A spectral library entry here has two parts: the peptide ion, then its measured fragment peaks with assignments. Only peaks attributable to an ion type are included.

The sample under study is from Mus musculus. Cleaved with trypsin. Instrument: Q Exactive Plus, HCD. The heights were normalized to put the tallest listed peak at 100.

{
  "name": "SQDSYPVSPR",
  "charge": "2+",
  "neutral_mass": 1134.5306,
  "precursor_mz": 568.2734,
  "peakList": {"84.04": [38, "imm. Q-17"],"101.07": [19, "imm. Q"],"136.08": [33, "imm. Y"],"175.12": [28, "y1"],"199.07": [10, "b2-17"],"216.10": [43, "b2"],"255.14": [8, "y2-17"],"272.17": [17, "y2"],"314.10": [9, "b3-17"],"331.12": [16, "b3"],"342.18": [6, "y3-17"],"359.20": [9, "y3"],"400.15": [7, "b4-18"],"418.16": [6, "b4"],"555.32": [100, "y5"],"559.26": [10, "precursor-18^2"],"718.39": [18, "y6"],"805.42": [34, "y7"],"920.44": [60, "y8"]}
}
ID confidence: confident, 99%

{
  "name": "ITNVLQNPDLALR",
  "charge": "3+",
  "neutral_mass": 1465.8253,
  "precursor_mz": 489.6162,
  "peakList": {"158.09": [5, "y1-17"],"175.12": [72, "y1"],"187.14": [28, "a2"],"197.13": [10, "b2-18"],"215.14": [33, "b2"],"288.20": [7, "y2"],"311.17": [22, "b3-18"],"315.17": [26, "internal-TNV"],"327.20": [5, "internal-NVL"],"329.18": [20, "b3"],"341.22": [39, "internal-VLQ"],"342.70": [36, "y6^2"],"359.24": [32, "y3"],"400.26": [23, "a4"],"411.22": [6, "b4-17"],"428.25": [49, "b4"],"472.32": [88, "y4"],"541.33": [7, "b5"],"569.34": [6, "y5-18"],"587.35": [61, "y5"],"666.39": [8, "y6-18"],"684.40": [100, "y6"],"798.44": [37, "y7"],"926.51": [7, "y8"]}
}
ID confidence: confident, 99%

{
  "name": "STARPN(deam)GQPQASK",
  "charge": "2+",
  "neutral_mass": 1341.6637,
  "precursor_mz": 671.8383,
  "peakList": {"101.11": [2, "imm. K"],"129.10": [37, "y1-18"],"130.09": [13, "y1-17"],"147.11": [22, "y1"],"159.08": [3, "internal-AS"],"161.09": [3, "a2"],"171.08": [2, "b2-18"],"189.09": [4, "b2"],"198.12": [3, "internal-QP-28"],"216.13": [10, "y2-18"],"226.12": [30, "internal-QP"],"234.14": [42, "y2"],"270.11": [2, "internal-PN(deam)G"],"297.16": [12, "internal-PQA"],"305.18": [27, "y3"],"407.20": [8, "b8^2"],"416.23": [18, "b4"],"433.24": [2, "y4"],"455.73": [8, "b9^2"],"464.23": [3, "y9^2"],"512.28": [3, "y5-18"],"513.27": [2, "b5"],"519.75": [10, "b10^2"],"530.29": [44, "y5"],"555.27": [8, "b11^2"],"628.31": [40, "b6"],"657.34": [2, "a7"],"662.83": [10, "precursor-18^2"],"663.33": [16, "precursor-17^2"],"685.33": [4, "b7"],"715.37": [19, "y7"],"785.39": [15, "a8"],"795.38": [3, "b8-18"],"813.39": [100, "b8"],"909.44": [2, "y9-18"],"910.43": [7, "b9"],"927.46": [15, "y9"],"1010.50": [10, "a10"],"1038.50": [20, "b10"],"1081.54": [18, "a11"],"1109.53": [23, "b11"],"1168.57": [3, "a12"],"1196.57": [10, "b12"]}
}
ID confidence: confident, 99%

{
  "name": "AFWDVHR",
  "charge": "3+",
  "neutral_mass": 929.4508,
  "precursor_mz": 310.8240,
  "peakList": {"72.08": [14, "imm. V"],"110.07": [7, "imm. H"],"112.09": [2, "imm. R-17"],"120.08": [100, "imm. F"],"156.59": [3, "y2^2"],"158.09": [2, "y1-17"],"159.09": [28, "imm. W"],"175.12": [23, "y1"],"191.12": [25, "a2"],"206.13": [3, "y3^2"],"237.13": [2, "internal-VH"],"295.15": [2, "y2-17"],"302.11": [2, "internal-WD"],"348.17": [30, "y5-17^2"],"356.68": [2, "y5^2"],"411.25": [17, "y3"],"508.27": [12, "y4-18"],"526.27": [33, "y4"],"712.35": [6, "y5"]}
}
ID confidence: confident, 99%